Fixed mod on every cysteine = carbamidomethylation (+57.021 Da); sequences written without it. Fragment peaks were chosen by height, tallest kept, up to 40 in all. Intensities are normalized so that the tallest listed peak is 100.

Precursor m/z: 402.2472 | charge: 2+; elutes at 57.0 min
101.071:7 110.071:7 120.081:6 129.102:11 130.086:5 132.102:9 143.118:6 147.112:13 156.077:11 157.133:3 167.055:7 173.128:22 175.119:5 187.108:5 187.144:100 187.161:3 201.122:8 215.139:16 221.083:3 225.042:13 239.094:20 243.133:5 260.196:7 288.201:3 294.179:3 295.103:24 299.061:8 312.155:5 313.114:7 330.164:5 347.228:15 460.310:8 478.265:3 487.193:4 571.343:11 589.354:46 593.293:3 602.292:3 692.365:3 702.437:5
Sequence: TIEISLK (high, 98%)
Mods: none | Calculated mass: 802.4800 Da | Explained intensity: 63% | Bonds covered: 6 of 6 | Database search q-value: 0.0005 | Measured neutral mass: 802.480 Da
Assignments: 187.144 a2 | 589.354 y5 | 173.128 int IS-CO | 215.139 b2 | 347.228 y3 | 147.112 y1 | 129.102 y1-H2O | 571.343 y5-H2O | 201.122 int IS | 460.310 y4 | 260.196 y2 | 312.155 int EIS-H2O | 702.437 y6 | 243.133 int IE | 330.164 int EIS | 130.086 y1-NH3

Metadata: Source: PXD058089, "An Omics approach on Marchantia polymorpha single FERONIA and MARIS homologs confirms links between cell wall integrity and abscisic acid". Derived from Marchantia polymorpha. Recorded for this sample: run type: fraction series; material: thallus with rhizoids; pooled conditions: Tak-1, Tak-2, Mpfer-1, Mpmri-1; extract: strong cation exchange fractionation; fraction: SCX fraction 6. The enzyme used for digestion was trypsin. Data were collected with HCD fragmentation on Q Exactive Plus.